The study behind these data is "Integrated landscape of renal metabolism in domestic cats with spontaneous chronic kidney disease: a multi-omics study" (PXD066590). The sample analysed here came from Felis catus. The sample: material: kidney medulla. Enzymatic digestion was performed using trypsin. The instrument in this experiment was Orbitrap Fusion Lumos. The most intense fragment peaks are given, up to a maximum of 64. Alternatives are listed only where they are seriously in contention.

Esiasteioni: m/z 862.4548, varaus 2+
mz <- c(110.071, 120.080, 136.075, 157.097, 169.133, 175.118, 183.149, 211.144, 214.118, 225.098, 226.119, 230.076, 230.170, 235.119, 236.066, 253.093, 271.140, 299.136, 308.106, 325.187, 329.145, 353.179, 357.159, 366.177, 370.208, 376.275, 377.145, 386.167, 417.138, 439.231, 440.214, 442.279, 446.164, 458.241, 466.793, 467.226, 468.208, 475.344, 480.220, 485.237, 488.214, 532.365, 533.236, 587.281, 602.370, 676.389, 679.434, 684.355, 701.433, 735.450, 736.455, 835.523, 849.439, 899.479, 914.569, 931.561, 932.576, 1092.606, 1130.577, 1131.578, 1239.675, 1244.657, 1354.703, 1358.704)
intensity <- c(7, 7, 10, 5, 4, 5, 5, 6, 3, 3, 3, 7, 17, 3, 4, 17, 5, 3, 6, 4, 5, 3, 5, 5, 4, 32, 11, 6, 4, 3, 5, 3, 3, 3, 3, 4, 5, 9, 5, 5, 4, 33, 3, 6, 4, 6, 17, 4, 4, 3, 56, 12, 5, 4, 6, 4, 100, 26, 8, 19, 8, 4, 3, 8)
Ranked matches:
1) VGVNDFC(+57.02)PVGFGVK(+229.16) (prob. 0.99)
Calculated monoisotopic mass: 1722.8966 Da
Error: -0.9 ppm
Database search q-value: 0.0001
Species: Felis catus
Neutral mass: 1722.895 Da
Residues whose order the peaks leave open: V1-G2, V3-N4
Peak assignments:
m/z 376.275: y1
m/z 475.344: y2
m/z 532.365: y3
m/z 679.434: y4
m/z 736.455: y5
m/z 835.523: y6
m/z 932.576: y7
m/z 466.793: y7++
m/z 1092.606: y8
m/z 1239.675: y9
m/z 1354.703: y10
m/z 157.097: b2
m/z 370.208: b4
m/z 485.237: b5
m/z 353.179: b4-NH3
m/z 467.226: b5-H2O
m/z 468.208: b5-NH3
m/z 214.118: internal VN
m/z 230.076: internal ND
m/z 271.140: internal GVN
m/z 308.106: internal FC(+57.02)
m/z 329.145: internal VND
m/z 357.159: internal C(+57.02)PV
m/z 377.145: internal NDF
m/z 386.167: internal GVND
m/z 458.241: internal PVGFG
m/z 120.080: immonium F
m/z 230.170: cleaved tag